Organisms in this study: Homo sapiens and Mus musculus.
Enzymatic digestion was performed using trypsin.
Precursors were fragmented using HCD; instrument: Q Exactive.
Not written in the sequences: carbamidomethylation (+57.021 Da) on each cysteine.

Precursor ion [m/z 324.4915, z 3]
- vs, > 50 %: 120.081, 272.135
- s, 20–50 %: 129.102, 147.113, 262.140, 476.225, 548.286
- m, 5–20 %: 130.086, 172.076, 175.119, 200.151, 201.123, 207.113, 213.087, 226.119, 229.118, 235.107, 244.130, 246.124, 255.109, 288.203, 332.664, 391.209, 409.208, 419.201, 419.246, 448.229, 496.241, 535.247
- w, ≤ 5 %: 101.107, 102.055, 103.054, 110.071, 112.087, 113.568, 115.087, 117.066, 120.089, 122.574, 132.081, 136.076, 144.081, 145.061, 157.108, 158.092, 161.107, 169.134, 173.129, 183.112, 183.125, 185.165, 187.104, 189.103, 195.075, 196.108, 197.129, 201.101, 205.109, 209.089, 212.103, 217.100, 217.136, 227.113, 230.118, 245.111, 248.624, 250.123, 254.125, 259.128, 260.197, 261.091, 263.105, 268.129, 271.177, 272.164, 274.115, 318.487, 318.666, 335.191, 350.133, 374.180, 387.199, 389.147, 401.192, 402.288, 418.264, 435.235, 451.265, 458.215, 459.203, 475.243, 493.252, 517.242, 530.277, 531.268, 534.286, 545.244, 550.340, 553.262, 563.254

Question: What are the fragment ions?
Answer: 147.113 is y1 | 262.140 is y2 | 409.208 is y3 | 205.109 is y3(2+) | 496.241 is y4 | 248.624 is y4(2+) | 553.262 is y5 | 272.135 is b2 | 419.201 is b3 | 476.225 is b4 | 563.254 is b5 | 129.102 is y1-18 | 130.086 is y1-17 | 244.130 is y2-18 | 245.111 is y2-17 | 535.247 is y5-18 | 268.129 is y5-18(2+) | 254.125 is b2-18 | 255.109 is b2-17 | 401.192 is b3-18 | 201.101 is b3-18(2+) | 458.215 is b4-18 | 459.203 is b4-17 | 545.244 is b5-18 | 391.209 is a3 | 448.229 is a4 | 318.487 is precursor-18(3+) | 117.066 is internal GS-28 | 145.061 is internal GS | 207.113 is internal SF-28 | 235.107 is internal SF | 263.105 is internal DF | 350.133 is internal SFD | 101.107 is imm. K | 112.087 is imm. R-17 | 120.081 is imm. F

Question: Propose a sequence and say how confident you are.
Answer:
#1 RDFGSFDK: 0.99

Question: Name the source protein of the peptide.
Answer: Superoxide dismutase [Mn], mitochondrial (SOD2, P04179, Homo sapiens), residues 123 to 130.

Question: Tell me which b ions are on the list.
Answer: b2, b3, b4 and b5.